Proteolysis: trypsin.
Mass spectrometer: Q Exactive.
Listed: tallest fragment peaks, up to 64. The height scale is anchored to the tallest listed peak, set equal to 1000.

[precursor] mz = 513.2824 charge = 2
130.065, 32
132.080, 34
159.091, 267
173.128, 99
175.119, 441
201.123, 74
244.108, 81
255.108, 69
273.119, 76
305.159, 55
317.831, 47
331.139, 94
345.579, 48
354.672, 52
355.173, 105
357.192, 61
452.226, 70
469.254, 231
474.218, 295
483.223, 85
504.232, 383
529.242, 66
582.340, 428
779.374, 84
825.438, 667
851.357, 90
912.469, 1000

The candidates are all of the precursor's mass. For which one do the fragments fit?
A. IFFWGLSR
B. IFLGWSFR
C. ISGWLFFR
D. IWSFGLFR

Choice C (ISGWLFFR).

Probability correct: 0.99
Matched peaks: 912.469 = y7; 825.438 = y6; 175.119 = y1; 582.340 = y4; 159.091 = Imm-W; 469.254 = y3; 173.128 = a2; 331.139 = internal SGW; 244.108 = internal GW; 201.123 = b2; 452.226 = y3-NH3; 357.192 = internal GWL; 305.159 = y2-NH3